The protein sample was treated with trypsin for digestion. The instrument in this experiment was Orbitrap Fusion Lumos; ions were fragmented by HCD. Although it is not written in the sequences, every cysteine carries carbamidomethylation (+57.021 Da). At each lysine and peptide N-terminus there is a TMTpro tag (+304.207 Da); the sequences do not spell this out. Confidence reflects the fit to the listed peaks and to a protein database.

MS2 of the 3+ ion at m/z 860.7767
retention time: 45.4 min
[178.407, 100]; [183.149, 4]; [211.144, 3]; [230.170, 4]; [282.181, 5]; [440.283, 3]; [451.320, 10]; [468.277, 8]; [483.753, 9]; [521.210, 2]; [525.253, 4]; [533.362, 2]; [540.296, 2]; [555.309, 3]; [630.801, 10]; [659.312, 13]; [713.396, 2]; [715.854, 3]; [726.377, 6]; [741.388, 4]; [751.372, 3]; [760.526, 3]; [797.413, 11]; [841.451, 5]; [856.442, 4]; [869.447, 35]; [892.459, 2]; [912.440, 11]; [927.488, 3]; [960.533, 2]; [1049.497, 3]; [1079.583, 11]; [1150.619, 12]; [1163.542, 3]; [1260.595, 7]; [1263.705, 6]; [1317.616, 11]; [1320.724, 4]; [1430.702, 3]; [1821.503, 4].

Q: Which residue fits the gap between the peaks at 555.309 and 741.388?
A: The gap amounts to 186.079; the matching residue is tryptophan (W) at residue mass 186.079.

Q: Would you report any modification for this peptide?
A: Negative.

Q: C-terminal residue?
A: Lysine, K.

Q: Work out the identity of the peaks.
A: 183.149 = internal PL-CO | 211.144 = internal PL | 282.181 = internal APL | 440.283 = a1 | 451.320 = y1 | 468.277 = b1 | 525.253 = y6 2+ | 555.309 = b2 | 630.801 = y9 2+ | 659.312 = y10 2+ | 713.396 = a3 | 715.854 = y11 2+ | 726.377 = y3 | 741.388 = b3 | 751.372 = y12 2+ | 797.413 = y4 | 841.451 = a5 | 856.442 = y14 2+ | 869.447 = b5 | 892.459 = b15 2+ | 912.440 = y5 | 1049.497 = y6 | 1079.583 = b7 | 1150.619 = b8 | 1163.542 = y8 | 1260.595 = y9 | 1263.705 = b9 | 1317.616 = y10 | 1320.724 = b10 | 1430.702 = y11

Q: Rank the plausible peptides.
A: YSWGAPLAIGPGGHDACDK
Confidence in the match: 99%

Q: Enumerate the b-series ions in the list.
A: b1, b2, b3, b5, b7, b8, b9, b10 and b15.

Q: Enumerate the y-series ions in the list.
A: y1, y3, y4, y5, y6, y8, y9, y10, y11, y12 and y14.

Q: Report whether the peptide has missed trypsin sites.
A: Zero missed sites.